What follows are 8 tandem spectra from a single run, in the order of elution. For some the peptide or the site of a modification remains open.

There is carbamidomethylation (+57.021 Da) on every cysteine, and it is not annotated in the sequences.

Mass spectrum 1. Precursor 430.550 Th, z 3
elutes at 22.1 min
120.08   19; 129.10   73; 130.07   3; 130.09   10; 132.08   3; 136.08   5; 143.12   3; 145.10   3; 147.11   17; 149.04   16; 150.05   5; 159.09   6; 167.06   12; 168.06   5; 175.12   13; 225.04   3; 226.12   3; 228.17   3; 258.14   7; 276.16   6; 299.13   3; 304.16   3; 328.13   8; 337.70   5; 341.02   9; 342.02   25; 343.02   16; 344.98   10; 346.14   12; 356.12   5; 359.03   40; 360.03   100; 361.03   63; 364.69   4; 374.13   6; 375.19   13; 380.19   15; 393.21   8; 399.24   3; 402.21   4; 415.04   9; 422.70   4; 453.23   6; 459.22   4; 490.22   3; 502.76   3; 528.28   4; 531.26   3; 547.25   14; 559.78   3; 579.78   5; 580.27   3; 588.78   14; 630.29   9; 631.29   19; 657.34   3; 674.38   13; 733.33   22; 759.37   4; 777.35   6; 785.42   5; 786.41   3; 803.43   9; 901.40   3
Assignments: 147.11 [y1] | 276.16 [y2] | 674.38 [y6] | 337.70 [y6++] | 803.43 [y7] | 588.78 [y10++] | 129.10 [y1-H2O] | 130.09 [y1-NH3] | 258.14 [y2-H2O] | 130.07 [y2-NH3++] | 393.21 [y7-H2O++] | 579.78 [y10-H2O++] | 580.27 [y10-NH3++] | 120.08 [imm. F]
Matches:
1. LN(-nh3)EFEGNKVEK (prob. 0.70)

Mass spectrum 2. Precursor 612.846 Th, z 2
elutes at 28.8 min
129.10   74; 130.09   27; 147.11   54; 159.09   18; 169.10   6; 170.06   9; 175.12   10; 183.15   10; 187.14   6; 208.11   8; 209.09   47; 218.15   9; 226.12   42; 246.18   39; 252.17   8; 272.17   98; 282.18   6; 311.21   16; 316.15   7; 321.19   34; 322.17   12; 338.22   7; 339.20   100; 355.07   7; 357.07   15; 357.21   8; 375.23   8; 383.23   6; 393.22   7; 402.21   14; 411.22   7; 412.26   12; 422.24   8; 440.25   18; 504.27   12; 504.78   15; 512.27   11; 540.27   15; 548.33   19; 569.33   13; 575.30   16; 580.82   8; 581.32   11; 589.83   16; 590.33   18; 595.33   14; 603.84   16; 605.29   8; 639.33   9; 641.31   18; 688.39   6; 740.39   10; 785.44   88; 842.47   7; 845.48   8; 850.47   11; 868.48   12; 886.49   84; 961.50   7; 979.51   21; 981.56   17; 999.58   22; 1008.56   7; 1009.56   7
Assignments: 147.11 [y1] | 246.18 [y2] | 375.23 [y3] | 504.27 [y4] | 575.30 [y5] | 688.39 [y6] | 785.44 [y7] | 393.22 [y7++] | 886.49 [y8] | 999.58 [y9] | 226.12 [b2] | 339.20 [b3] | 440.25 [b4] | 850.47 [b8] | 979.51 [b9] | 129.10 [y1-H2O] | 130.09 [y1-NH3] | 357.21 [y3-H2O] | 868.48 [y8-H2O] | 981.56 [y9-H2O] | 208.11 [b2-H2O] | 209.09 [b2-NH3] | 321.19 [b3-H2O] | 322.17 [b3-NH3] | 422.24 [b4-H2O] | 961.50 [b9-H2O] | 311.21 [a3] | 412.26 [a4] | 603.84 [precursor-H2O++] | 282.18 [int(PLA)] | 383.23 [int(TPLA)] | 411.22 [int(PLAE)] | 540.27 [int(PLAEE)] | 639.33 [int(PLAEEV)]
Matches:
1. N(-nh3)KITPLAEEVK (prob. 0.75)

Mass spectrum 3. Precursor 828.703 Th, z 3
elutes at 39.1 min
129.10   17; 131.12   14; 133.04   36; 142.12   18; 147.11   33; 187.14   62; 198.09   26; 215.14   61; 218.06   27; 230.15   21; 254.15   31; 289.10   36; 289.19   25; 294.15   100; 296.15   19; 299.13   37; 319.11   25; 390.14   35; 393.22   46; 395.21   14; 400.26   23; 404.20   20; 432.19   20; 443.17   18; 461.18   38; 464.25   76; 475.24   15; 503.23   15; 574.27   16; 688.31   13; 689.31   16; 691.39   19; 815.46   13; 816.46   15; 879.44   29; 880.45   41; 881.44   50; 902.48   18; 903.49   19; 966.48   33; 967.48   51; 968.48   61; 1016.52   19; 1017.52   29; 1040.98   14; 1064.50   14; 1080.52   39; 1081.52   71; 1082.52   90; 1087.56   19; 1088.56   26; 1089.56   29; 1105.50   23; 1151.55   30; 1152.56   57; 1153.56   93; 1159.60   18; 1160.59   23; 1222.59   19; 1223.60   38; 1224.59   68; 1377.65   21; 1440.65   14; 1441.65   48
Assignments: 147.11 [y1] | 1377.65 [y11] | 1040.98 [y17++] | 1105.50 [y18++] | 129.10 [y1-H2O] | 133.04 [imm. C(cam)]
Matches:
1. LCECSIDEVRTEDLDANCRK at M+1 (prob. 0.60)

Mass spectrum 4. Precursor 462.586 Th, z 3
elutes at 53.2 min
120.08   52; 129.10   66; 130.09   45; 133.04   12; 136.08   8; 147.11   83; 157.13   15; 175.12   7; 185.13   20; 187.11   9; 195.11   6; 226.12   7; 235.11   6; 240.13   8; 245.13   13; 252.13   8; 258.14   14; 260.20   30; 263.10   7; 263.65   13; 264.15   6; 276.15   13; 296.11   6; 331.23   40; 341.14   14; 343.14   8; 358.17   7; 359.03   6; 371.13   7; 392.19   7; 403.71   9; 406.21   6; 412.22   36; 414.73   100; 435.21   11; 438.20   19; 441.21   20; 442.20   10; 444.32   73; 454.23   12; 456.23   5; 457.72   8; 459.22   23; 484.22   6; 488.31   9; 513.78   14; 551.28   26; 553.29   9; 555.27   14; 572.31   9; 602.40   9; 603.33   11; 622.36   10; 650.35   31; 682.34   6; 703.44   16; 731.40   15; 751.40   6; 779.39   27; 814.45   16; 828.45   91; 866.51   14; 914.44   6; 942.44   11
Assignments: 147.11 [y1] | 260.20 [y2] | 331.23 [y3] | 444.32 [y4] | 814.45 [y7] | 358.17 [b3] | 459.22 [b4] | 942.44 [b8] | 129.10 [y1-H2O] | 130.09 [y1-NH3] | 226.12 [b2-H2O] | 341.14 [b3-NH3] | 441.21 [b4-H2O] | 442.20 [b4-NH3] | 555.27 [b5-NH3] | 914.44 [a8] | 371.13 [int(ID(-h2o)C)] | 484.22 [int(ID(-h2o)CI)] | 133.04 [imm. C(cam)]
Matches:
1. KDNTID(-h2o)CIIAIK (prob. 0.85)
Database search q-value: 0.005

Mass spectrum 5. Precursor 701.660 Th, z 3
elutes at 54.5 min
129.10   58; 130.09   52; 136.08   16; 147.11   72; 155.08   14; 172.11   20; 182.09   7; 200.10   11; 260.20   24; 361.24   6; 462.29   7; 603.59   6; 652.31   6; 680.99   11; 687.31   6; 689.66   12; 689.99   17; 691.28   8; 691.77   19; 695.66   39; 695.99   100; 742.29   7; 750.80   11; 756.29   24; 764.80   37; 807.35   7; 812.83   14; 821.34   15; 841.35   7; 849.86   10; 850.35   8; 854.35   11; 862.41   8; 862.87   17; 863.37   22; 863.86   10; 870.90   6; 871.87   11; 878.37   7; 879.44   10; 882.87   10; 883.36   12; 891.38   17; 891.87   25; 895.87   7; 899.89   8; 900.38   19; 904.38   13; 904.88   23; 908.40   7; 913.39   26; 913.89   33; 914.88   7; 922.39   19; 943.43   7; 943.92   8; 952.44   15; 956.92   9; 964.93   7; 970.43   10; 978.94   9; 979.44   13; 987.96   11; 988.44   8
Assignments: 147.11 [y1] | 260.20 [y2] | 361.24 [y3] | 462.29 [y4] | 870.90 [y15++] | 952.44 [y16++] | 987.96 [y17++] | 200.10 [b2] | 129.10 [y1-H2O] | 130.09 [y1-NH3] | 862.41 [y15-NH3++] | 943.43 [y16-H2O++] | 943.92 [y16-NH3++] | 978.94 [y17-H2O++] | 979.44 [y17-NH3++] | 182.09 [b2-H2O] | 900.38 [b8-H2O] | 172.11 [a2] | 695.66 [precursor-H2O+++] | 695.99 [precursor-NH3+++] | 136.08 [imm. Y]
Matches:
1. QAYNQAQNINTDEITTLK with a calcium ion in place of two protons (+37.947 Da) (unlocalised) (prob. 0.40)

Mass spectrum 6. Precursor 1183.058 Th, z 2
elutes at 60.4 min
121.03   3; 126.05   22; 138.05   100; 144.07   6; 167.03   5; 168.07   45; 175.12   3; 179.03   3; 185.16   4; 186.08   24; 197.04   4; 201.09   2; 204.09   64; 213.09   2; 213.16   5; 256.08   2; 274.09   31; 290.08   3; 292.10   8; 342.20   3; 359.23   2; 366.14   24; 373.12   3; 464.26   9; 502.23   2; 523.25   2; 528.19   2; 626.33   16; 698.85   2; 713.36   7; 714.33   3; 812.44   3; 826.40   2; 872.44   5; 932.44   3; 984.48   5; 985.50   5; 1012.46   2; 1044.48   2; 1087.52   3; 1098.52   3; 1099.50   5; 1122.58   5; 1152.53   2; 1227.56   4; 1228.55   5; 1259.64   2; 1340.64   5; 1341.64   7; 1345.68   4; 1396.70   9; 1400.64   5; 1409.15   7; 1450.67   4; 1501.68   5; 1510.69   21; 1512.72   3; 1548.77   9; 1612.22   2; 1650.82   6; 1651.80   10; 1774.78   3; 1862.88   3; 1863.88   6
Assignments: 175.12 [y1] | 626.33 [y5] | 713.36 [y6] | 984.48 [y9] | 1098.52 [y10] | 1227.56 [y11] | 1340.64 [y12] | 1650.82 [y15] | 1862.88 [y17] | 213.16 [b2] | 342.20 [b3] | 502.23 [b4] | 185.16 [a2] | 1341.64 [y12 13C] | 1863.88 [y17 13C]
Matches:
1. IVECPDPNVLENGN(deam)VSPPQER at M+1 (prob. 0.55)

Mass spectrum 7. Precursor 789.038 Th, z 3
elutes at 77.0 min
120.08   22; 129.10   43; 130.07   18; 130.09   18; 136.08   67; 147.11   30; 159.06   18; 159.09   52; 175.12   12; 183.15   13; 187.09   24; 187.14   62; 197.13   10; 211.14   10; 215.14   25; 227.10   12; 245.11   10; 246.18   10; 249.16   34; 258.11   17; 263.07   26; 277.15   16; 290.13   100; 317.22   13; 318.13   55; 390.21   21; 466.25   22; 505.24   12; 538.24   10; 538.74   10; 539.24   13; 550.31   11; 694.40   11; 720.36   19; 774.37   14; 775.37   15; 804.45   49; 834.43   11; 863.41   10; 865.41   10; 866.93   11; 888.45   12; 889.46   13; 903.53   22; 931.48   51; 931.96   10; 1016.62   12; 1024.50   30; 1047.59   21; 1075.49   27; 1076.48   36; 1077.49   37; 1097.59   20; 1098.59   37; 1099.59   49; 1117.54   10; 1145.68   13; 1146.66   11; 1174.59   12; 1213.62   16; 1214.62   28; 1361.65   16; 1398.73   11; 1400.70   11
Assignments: 147.11 [y1] | 246.18 [y2] | 317.22 [y3] | 804.45 [y8] | 903.53 [y9] | 1016.62 [y10] | 694.40 [y13++] | 866.93 [y16++] | 1024.50 [y18++] | 1117.54 [y19++] | 318.13 [b2] | 129.10 [y1-H2O] | 130.09 [y1-NH3] | 290.13 [a2] | 159.09 [imm. W]
Matches:
1. MWWEDDN(deam)NKELVGTTEVAVK (prob. 0.65)
2. MWWEDDNN(deam)KELVGTTEVAVK (prob. 0.30)

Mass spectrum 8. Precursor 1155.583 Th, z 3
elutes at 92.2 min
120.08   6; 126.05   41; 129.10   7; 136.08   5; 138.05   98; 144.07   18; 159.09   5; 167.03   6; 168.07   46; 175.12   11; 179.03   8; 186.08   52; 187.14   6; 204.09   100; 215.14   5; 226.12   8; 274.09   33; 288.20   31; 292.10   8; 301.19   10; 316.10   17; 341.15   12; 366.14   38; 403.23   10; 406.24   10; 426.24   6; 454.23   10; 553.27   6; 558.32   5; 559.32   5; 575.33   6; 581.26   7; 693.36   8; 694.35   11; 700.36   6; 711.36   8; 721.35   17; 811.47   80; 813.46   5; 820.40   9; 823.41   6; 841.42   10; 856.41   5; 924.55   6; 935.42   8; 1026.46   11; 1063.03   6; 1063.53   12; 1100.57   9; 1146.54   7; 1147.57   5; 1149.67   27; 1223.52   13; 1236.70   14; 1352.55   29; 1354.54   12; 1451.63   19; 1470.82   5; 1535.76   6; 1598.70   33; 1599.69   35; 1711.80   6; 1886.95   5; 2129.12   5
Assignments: 175.12 [y1] | 811.47 [y7] | 406.24 [y7++] | 924.55 [y8] | 1149.67 [y10] | 575.33 [y10++] | 1236.70 [y11] | 215.14 [b2] | 841.42 [b8-H2O] | 1535.76 [b30-NH3++] | 187.14 [a2] | 120.08 [imm. F]
Matches:
1. TIMSEPTVRM(ox)VTGSSARGGSGFSPQLPPIETVR at M+3 (prob. 0.35)
2. TIM(ox)SEPTVRMVTGSSARGGSGFSPQLPPIETVR at M+3 (prob. 0.20)

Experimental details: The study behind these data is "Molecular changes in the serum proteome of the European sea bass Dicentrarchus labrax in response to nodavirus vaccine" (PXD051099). The analysed material came from Dicentrarchus labrax. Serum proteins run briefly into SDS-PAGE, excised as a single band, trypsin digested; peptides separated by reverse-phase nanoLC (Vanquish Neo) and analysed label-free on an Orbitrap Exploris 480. Recorded for this sample: material: blood serum. Proteolysis: trypsin. Mass spectrometer used: Orbitrap Exploris 480.